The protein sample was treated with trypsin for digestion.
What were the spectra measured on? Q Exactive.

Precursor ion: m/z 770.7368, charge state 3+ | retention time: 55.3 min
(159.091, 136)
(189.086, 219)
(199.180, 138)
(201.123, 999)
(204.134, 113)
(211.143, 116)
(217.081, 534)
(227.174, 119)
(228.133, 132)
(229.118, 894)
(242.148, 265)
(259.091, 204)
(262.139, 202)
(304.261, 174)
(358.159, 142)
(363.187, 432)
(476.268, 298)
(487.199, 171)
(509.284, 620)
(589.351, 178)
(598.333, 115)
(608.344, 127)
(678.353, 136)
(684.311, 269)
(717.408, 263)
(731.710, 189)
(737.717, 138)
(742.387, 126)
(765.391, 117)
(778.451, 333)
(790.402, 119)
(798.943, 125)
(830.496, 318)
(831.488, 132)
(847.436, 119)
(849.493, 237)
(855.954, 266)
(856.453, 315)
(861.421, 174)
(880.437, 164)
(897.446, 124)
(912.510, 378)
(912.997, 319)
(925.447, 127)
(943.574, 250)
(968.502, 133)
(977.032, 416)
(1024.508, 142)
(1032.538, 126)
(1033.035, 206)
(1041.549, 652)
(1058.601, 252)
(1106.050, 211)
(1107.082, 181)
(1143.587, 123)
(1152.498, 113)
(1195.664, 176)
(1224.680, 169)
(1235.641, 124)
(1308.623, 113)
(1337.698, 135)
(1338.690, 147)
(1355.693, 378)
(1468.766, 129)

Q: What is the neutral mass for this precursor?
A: First m/z − 1.00728, then × 3: 2309.189 Da.

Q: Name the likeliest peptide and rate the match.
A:
1. VEEELNKIC(+57.02)HDILQLLTDK (confidence 99%)

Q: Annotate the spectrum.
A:
  201.123 a2
  229.118 b2
  1041.549 y17(2+)
  217.081 TD internal
  363.187 y3
  977.032 y16(2+)
  912.510 y15(2+)
  1355.693 y11
  830.496 y7
  856.453 y14(2+)+i
  476.268 y4
  684.311 b11(2+)
  855.954 y14(2+)
  242.148 LQ internal
  717.408 y6
  1058.601 y9
  943.574 y8
  189.086 TD-28 internal
  1106.050 y18(2+)
  1033.035 y17-17(2+)
  259.091 EE internal
  262.139 y2
  589.351 y5
  1195.664 y10
  861.421 b14(2+)
  487.199 b4
  1338.690 y11-17
  358.159 b3
  199.180 IL-28 internal
  678.353 y11(2+)
  1337.698 y11-18
  968.502 y16-17(2+)
  228.133 LN internal
  1468.766 y12
  1032.538 y17-18(2+)
  798.943 y13(2+)
  847.436 y14-17(2+)
  227.174 IL internal
  598.333 y10(2+)

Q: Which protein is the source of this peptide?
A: 14-3-3 protein (TGGT1_263090, A0A125YLJ3), residues 158 to 176.

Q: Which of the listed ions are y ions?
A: y2, y3, y4, y5, y6, y7, y8, y9, y10, y11, y12, y13, y14, y15, y16, y17 and y18.